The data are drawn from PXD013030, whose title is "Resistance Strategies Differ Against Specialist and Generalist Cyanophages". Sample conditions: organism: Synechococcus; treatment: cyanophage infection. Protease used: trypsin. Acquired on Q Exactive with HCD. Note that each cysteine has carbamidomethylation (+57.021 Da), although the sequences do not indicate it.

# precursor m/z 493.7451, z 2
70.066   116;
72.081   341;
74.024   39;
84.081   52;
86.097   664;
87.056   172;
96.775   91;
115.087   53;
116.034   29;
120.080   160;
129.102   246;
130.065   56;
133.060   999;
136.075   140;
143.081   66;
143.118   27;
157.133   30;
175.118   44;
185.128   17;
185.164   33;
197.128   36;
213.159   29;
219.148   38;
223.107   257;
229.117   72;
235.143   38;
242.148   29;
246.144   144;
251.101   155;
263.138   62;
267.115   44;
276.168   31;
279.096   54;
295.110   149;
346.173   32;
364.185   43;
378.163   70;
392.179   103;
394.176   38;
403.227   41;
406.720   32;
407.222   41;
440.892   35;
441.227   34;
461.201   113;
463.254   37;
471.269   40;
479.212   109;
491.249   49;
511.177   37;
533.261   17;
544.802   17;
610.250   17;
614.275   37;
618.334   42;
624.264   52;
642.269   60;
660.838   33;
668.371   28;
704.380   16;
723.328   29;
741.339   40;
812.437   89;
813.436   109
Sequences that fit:
#1 SYLDYVIN, 0.99
Modified residues: none
Error: -0.0 ppm
Cleavages seen: 6 of 7
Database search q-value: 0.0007
Cleavage: one end was not made by the enzyme
Order taken from the database: S1-Y2
Labelled peaks:
70.066   116 (?);
72.081   341 (imm V);
74.024   39 (?);
84.081   52 (?);
86.097   664 (imm L/I);
87.056   172 (imm N);
96.775   91 (?);
115.087   53 (?);
116.034   29 (y1-NH3);
120.080   160 (?);
129.102   246 (?);
130.065   56 (?);
133.060   999 (y1);
136.075   140 (imm Y);
143.081   66 (?);
143.118   27 (?);
157.133   30 (?);
175.118   44 (?);
185.128   17 (?);
185.164   33 (VI-CO internal);
197.128   36 (?);
213.159   29 (VI internal);
219.148   38 (?);
223.107   257 (a2);
229.117   72 (y2-NH3);
235.143   38 (YV-CO internal);
242.148   29 (?);
246.144   144 (y2);
251.101   155 (b2);
263.138   62 (YV internal);
267.115   44 (?);
276.168   31 (?);
279.096   54 (DY internal);
295.110   149 (?);
346.173   32 (b3-H2O);
364.185   43 (b3);
378.163   70 (DYV internal);
392.179   103 (YLD internal);
394.176   38 (?);
403.227   41 (?);
406.720   32 (?);
407.222   41 (?);
440.892   35 (?);
441.227   34 (?);
461.201   113 (b4-H2O);
463.254   37 (?);
471.269   40 (?);
479.212   109 (b4);
491.249   49 (y4-NH3);
511.177   37 (?);
533.261   17 (?);
544.802   17 (?);
610.250   17 (?);
614.275   37 (a5);
618.334   42 (?);
624.264   52 (b5-H2O);
642.269   60 (b5);
660.838   33 (?);
668.371   28 (?);
704.380   16 (?);
723.328   29 (b6-H2O);
741.339   40 (b6);
812.437   89 (?);
813.436   109 (?)